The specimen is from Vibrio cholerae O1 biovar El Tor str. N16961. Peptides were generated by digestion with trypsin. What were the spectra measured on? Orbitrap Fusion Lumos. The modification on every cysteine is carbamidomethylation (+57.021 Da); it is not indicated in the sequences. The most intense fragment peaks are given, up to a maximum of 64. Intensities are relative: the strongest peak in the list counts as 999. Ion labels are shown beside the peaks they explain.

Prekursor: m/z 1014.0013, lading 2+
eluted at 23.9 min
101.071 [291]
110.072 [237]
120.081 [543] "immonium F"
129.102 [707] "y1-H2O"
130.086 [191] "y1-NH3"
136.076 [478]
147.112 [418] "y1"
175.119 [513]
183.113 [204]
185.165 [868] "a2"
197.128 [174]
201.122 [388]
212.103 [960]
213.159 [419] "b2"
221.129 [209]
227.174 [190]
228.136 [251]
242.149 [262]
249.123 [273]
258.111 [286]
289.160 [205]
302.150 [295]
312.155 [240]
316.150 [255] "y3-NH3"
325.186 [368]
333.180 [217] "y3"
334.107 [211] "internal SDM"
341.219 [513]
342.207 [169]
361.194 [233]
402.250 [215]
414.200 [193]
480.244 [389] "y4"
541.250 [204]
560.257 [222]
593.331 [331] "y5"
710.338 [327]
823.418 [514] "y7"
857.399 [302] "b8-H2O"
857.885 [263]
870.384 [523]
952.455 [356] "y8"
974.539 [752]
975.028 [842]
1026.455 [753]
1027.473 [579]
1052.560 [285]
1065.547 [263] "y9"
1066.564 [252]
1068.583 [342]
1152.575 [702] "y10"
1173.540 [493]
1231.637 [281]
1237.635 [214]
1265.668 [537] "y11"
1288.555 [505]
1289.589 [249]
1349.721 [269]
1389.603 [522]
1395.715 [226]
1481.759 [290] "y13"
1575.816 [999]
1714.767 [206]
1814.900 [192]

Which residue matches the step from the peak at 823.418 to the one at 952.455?
Gap: 129.037 | Match: glutamate (E) | Residue mass: 129.043

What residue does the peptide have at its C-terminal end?
K (lysine).

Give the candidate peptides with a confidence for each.
VLSDMSELSLETELFGEK
Estimated probability: 99%

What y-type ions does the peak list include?
y1, y3, y4, y5, y7, y8, y9, y10, y11 and y13.

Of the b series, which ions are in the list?
b2.

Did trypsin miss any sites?
Count: 0.